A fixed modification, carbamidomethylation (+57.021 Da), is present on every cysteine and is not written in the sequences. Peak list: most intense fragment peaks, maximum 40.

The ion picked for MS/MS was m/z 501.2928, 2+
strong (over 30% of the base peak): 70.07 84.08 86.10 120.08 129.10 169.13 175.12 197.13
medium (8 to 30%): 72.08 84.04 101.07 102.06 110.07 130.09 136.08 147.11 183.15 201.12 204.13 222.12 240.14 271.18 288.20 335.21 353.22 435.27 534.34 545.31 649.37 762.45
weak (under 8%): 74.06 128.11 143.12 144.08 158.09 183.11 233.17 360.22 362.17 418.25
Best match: (pyro)-QKLDVFIR - 99%
PTMs: cyclisation to pyroglutamate on the N-terminus
Elemental formula: C47H76N12O12
Error: +0.5 ppm
Bonds covered: 6 of 7
Observed mass: 1000.571 Da
Peak labels: 72.08: imm V, 84.04: a1+, 84.08: imm K-NH3, 86.10: imm L/I, 101.07: imm Q, 120.08: imm F, 158.09: y1-NH3+, 175.12: y1+, 222.12: b2-H2O+, 240.14: b2+, 271.18: y2-NH3+, 288.20: y2+, 335.21: b3-H2O+, 353.22: b3+, 362.17: int(DVF), 418.25: y3-NH3+, 435.27: y3+, 534.34: y4+, 649.37: y5+, 762.45: y6+

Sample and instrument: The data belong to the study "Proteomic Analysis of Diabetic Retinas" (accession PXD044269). The sample was taken from Mus musculus. Sample details: strain: C57BL/6J; material: retina; extract: global proteome (no glycan enrichment). Protease for the digest: trypsin. For these measurements the instrument was LTQ Orbitrap Velos and fragmentation was done by HCD.